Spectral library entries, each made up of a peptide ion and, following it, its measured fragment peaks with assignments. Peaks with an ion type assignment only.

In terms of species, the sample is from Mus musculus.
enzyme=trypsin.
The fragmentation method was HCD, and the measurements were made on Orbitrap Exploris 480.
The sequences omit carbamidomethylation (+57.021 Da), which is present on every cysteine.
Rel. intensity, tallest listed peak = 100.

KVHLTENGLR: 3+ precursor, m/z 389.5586
110.071	100 H immonium
112.087	7 R-17 immonium
158.093	12 y1-17
175.119	64 y1
281.674	8 b5-17^2
288.202	10 y2
345.183	33 y6^2
345.218	32 y3
347.222	16 b3-18
348.205	29 b3-17
350.218	9 int VHL
365.229	22 b3
442.241	15 y4-17
459.268	65 y4
570.301	19 y5-18
571.276	12 y5-17
588.306	37 y5
672.332	9 y6-17
689.355	34 y6
802.439	10 y7
Posterior probability: 99%

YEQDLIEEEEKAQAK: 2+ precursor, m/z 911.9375
129.102	18 y1-18
130.086	6 y1-17
136.075	48 Y immonium
147.112	12 y1
200.138	4 y2-18
201.123	4 y2-17
218.150	18 y2
229.117	7 int DL
240.096	9 int EQ-18
244.092	34 int QD
258.106	6 int EQ
259.090	5 int EE
265.118	41 a2
293.113	45 b2
328.197	7 y3-18
329.182	11 y3-17
342.204	5 int DLI
346.210	10 y3
355.123	19 int EQD-18
357.176	26 int QDL
373.134	11 int EQD
388.134	5 int EEE
417.245	29 y4
421.171	18 b3
458.228	4 y8-17^2
470.263	4 int QDLI
486.216	8 int EQDL
517.175	5 int EEEE
518.183	6 b4-18
519.169	6 b4-17
536.197	50 b4
545.339	23 y5
587.800	4 y10^2
621.286	23 a5
631.270	7 b5-18
649.280	24 b5
674.382	17 y6
701.854	5 y12^2
756.881	10 y13-18^2
757.376	18 y13-17^2
762.364	6 b6
765.882	12 y13^2
785.414	4 y7-18
803.425	23 y7
903.429	5 precursor-17^2
914.459	6 y8-18
932.466	38 y8
1043.496	21 y9-18
1061.509	100 y9
1157.576	6 y10-17
1174.593	70 y10
1287.678	23 y11
1385.672	5 y12-17
1402.703	27 y12
1513.734	7 y13-17
1530.758	8 y13
Posterior probability: 99%

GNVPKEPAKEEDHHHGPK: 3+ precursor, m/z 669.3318
110.071	12 H immonium
129.102	53 y1-18
130.087	7 y1-17
144.077	10 a2
147.112	8 y1
155.045	15 b2-17
172.071	100 b2
195.089	6 int HG
226.155	29 y2-18
244.166	11 y2
258.144	8 int KE
271.140	15 b3
301.187	26 y3
355.198	26 int PKE
438.249	22 y4
575.303	10 y5
579.288	28 y15^3
682.332	10 y12-18^2
691.331	49 y12^2
712.366	18 y6
746.853	27 y13-18^2
755.858	19 y13^2
819.903	12 y14^2
820.402	16 y14^2 M+1
859.419	16 y15-18^2
868.430	50 y15^2
1381.661	16 y12
Posterior probability: 99%

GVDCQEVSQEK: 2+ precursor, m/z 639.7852
129.102	100 a2
130.086	6 y1-17
133.043	7 C(cam) immonium
147.113	11 y1
157.097	24 b2
198.088	2 int SQ-18
216.097	5 int SQ
248.069	4 int DC-28
254.115	2 b3-18
258.109	6 int QE
258.145	8 y2-18
272.124	9 b3
276.065	11 int DC
276.155	10 y2
289.096	5 int CQ
345.139	5 int SQE
357.176	2 int QEV
386.202	5 y3-18
387.187	7 y3-17
404.213	5 y3
415.207	2 y7-18^2
418.141	4 int CQE
444.208	3 int QEVS
474.224	3 y4-17
491.246	47 y4
495.712	3 y8-17^2
504.227	3 y8^2
533.165	9 int DCQE
572.308	2 y5-18
590.314	24 y5
701.347	7 y6-18
719.359	27 y6
829.410	3 y7-18
830.390	17 y7-17
847.415	16 y7
1007.446	10 y8
1105.452	3 y9-17
1122.471	20 y9
Posterior probability: 99%